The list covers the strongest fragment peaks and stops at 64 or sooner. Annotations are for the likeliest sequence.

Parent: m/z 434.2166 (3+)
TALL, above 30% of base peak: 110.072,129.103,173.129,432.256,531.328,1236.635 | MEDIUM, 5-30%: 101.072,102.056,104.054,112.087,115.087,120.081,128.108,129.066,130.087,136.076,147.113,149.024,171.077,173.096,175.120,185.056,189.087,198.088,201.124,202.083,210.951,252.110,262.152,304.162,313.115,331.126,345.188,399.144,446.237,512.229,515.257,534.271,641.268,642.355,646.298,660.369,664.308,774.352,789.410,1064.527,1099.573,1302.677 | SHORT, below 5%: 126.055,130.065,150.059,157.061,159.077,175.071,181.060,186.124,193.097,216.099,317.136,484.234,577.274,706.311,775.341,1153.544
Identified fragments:
mz,ion
175.120,y1 +R
304.162,y2 +E
432.256,y3 +K
531.328,y4 +V
660.369,y5 +E
789.410,y6 +E
252.110,b2 +HN
399.144,b3 +M[Oxidation]
512.229,b4 +L
641.268,b5 +E
642.355,y5-H2O
1099.573,y9-CH4SO
577.274,b5-CH4SO
484.234,a4
102.056,E immonium
104.054,M immonium
110.072,H immonium
112.087,R-NH3 immonium
What it could be:
1. HNM[Oxidation]LEEVKER | very high
Mods: oxidation on M3
Chemical formula: C53H89N17O19S
Precursor mass error: +2.9 ppm
Precursor neutral mass: 1299.628 Da
Stretches of unproven order: H1-N2

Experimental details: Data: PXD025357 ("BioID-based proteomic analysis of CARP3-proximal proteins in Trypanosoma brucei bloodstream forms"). Sampled organism(s): Trypanosoma brucei. Sample details: material: cells; time: bloodstream form. The proteins had been digested by trypsin. The data come from Q Exactive. Fragment peaks have been charge-reduced to 1+ wherever their charge could be determined.